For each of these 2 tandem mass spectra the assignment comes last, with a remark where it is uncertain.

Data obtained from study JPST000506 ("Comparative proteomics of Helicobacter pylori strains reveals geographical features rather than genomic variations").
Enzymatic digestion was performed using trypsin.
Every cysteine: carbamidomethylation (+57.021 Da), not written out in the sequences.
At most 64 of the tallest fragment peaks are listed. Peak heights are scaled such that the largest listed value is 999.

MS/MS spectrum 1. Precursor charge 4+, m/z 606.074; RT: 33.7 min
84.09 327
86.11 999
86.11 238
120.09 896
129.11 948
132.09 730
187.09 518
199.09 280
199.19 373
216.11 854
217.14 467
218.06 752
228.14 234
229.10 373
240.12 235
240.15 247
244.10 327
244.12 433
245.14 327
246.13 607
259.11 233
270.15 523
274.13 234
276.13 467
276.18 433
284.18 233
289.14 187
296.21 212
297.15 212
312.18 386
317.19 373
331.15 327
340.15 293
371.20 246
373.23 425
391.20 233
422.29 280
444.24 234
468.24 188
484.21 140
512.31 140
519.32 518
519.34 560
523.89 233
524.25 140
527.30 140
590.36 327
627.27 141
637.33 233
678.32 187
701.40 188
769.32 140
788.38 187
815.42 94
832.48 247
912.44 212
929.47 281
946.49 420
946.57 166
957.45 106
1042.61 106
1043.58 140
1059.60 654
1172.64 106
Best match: GWFQSSLLIGCILNNQAPFKK, possible, 45%; alternatively GWFQSSLLLGCILNNQAPFKK, possible, 45%
What each peak is under the best match:
216.11  a2+
240.15  y6+++
244.10  b2+
331.15  internal IGC
373.23  internal PFK
422.29  y3+
519.32  y4+
590.36  y5+
701.40  y6-NH3+
788.38  b7-H2O+
815.42  y7-NH3+
832.48  y7+
929.47  y8-NH3+
946.49  y8+
1059.60  y9+
1172.64  y10+

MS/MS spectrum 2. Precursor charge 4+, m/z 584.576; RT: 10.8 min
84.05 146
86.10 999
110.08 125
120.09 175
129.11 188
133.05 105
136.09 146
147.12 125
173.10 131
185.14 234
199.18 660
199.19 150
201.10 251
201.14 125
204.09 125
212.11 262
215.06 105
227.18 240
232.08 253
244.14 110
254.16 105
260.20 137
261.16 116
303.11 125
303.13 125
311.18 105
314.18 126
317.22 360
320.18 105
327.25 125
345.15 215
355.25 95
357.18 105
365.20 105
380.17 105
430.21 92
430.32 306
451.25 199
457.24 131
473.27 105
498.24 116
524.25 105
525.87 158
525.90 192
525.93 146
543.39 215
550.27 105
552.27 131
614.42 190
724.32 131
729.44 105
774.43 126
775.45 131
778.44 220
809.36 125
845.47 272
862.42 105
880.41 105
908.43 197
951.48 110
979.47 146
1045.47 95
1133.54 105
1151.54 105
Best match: IIAETGAGQHGVATAIACALLGLK, probable, 90%
Mods: only the fixed ones | Calculated mass: 2334.2730 Da | Bonds covered: 9 of 23 | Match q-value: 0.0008
What each peak is:
147.12  y1+
199.18  a2+
227.18  b2+
260.20  y2+
314.18  internal IAE
317.22  y3+
365.20  internal HGVA
380.17  internal GQHG
430.32  y4+
543.39  y5+
614.42  y6+
774.43  y7+
845.47  y8+